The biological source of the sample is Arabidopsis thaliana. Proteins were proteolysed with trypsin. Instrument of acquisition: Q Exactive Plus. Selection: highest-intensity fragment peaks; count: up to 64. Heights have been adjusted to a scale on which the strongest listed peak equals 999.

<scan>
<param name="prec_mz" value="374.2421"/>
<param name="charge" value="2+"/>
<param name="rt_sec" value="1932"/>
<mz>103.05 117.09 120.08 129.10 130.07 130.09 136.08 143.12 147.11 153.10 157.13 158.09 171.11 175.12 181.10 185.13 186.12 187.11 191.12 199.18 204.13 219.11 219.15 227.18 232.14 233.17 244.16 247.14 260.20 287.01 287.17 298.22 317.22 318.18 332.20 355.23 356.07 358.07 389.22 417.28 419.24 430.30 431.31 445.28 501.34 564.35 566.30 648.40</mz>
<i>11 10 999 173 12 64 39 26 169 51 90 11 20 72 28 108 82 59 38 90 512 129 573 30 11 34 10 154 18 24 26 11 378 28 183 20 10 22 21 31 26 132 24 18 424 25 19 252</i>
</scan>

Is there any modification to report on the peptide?
No modifications to list.

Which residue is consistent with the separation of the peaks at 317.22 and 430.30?
With a residue mass of 113.08, leucine or isoleucine (L/I) matches the gap of 113.08.

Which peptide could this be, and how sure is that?
VFALIGK
Match confidence: very strong

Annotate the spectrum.
immonium F (120.08), y1-H2O (129.10), y1-NH3 (130.09), IG-CO internal (143.12), y1 (147.11), AL-CO internal (157.13), IG internal (171.11), AL internal (185.13), y2-H2O (186.12), y2-NH3 (187.11), FA-CO internal (191.12), y2 (204.13), FA internal (219.11), a2 (219.15), b2 (247.14), y3 (317.22), b3 (318.18), FAL internal (332.20), ALIG internal (355.23), y4 (430.30), FALI internal (445.28), y5 (501.34), y6 (648.40)

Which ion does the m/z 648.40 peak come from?
It is y6 at m/z 648.40: the last 6 residues (FALIGK), charge 1+.

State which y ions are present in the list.
y1, y2, y3, y4, y5 and y6.

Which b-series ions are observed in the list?
b2 and b3.